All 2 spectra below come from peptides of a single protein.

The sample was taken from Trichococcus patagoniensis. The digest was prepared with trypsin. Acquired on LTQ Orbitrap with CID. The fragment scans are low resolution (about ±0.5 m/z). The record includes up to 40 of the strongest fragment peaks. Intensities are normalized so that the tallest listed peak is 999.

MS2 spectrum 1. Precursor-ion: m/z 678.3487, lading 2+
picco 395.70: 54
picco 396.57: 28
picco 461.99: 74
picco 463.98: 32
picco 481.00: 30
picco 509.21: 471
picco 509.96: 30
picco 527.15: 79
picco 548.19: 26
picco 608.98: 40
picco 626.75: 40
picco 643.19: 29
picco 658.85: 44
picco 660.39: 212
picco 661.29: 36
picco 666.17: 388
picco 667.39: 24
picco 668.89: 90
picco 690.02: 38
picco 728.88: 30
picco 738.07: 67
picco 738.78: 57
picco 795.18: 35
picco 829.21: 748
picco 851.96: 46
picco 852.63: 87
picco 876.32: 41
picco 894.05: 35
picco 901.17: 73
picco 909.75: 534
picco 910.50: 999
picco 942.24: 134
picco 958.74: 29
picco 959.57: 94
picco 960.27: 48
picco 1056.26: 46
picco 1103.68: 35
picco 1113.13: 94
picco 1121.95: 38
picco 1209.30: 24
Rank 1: ELGNIYGFDISK (prob. 0.99)
Peak identities: y4 = 461.99, b5 = 527.15, y5 = 608.98, y6 = 666.17, prec-H2O^2 = 668.89, b6 = 690.02, y7 = 829.21, b8-H2O = 876.32, y8 = 942.24, y9 = 1056.26, y10 = 1113.13

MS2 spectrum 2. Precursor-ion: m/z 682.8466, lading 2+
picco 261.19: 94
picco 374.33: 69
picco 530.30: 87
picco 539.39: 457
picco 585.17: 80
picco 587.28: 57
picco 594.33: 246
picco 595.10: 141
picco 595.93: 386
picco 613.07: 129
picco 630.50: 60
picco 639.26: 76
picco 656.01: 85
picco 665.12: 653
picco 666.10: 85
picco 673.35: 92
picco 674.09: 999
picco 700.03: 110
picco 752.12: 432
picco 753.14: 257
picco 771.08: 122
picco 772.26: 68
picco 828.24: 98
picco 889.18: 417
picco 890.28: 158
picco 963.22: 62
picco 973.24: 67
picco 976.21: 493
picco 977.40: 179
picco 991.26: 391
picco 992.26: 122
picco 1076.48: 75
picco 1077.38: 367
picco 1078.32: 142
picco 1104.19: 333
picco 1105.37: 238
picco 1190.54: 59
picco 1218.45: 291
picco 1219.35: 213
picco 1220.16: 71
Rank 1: SSITSHSAGYLNK (prob. 0.99)
Peak identities: y2 = 261.19, y10-H2O^2 = 530.30, y10^2 = 539.39, a6 = 585.17, y5 = 594.33, y11^2 = 595.93, b6 = 613.07, y12^2 = 639.26, y6 = 665.12, y6 iso1 = 666.10, prec-H2O^2 = 674.09, b7 = 700.03, y7 = 752.12, b8 = 771.08, b8 iso1 = 772.26, b9 = 828.24, y8 = 889.18, y8 iso1 = 890.28, a10 = 963.22, b10-H2O = 973.24, y9 = 976.21, y9 iso1 = 977.40, b10 = 991.26, b10 iso1 = 992.26, a11 = 1076.48, y10 = 1077.38, y10 iso1 = 1078.32, b11 = 1104.19, b11 iso1 = 1105.37, y11 = 1190.54, b12 = 1218.45, b12 iso1 = 1219.35

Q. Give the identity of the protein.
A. Formate acetyltransferase (C8U37_10827, A0A2T5IKY9).

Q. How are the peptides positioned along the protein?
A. SSITSHSAGYLNK (72-84), ELGNIYGFDISK (224-235).

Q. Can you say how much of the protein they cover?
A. 3% of the sequence (25 out of 742 residues).